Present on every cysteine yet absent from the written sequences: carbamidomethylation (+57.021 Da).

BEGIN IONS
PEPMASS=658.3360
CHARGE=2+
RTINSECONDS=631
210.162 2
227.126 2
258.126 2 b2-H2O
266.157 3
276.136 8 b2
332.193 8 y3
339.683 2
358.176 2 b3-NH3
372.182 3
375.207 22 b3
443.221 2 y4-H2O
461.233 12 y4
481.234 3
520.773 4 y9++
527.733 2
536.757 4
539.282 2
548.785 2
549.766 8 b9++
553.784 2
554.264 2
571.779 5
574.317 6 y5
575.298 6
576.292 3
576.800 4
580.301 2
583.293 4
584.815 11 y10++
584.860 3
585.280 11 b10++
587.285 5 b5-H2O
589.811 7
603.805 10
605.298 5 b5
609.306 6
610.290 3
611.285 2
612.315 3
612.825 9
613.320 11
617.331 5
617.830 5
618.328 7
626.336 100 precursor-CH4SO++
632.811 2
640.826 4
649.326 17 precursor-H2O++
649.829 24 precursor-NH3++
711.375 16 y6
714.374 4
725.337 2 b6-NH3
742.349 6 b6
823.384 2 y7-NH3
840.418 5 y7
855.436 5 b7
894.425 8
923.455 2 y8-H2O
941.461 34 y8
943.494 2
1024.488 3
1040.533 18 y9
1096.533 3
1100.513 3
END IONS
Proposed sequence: M(ox)KVTEHIENAK - 99%
Formula: C55H94N16O19S
Monoisotopic mass: 1314.6602 Da
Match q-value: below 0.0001
Neutral mass: 1314.657 Da

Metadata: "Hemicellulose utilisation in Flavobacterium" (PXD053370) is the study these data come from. The sample originates from Flavobacterium sp. F52. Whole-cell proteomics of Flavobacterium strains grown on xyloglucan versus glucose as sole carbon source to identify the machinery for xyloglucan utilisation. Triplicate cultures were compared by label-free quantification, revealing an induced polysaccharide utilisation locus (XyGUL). Experimental condition: material: whole cells; medium: minimal A medium with glucose. The proteins underwent trypsin digestion. Spectrometer: Orbitrap Fusion.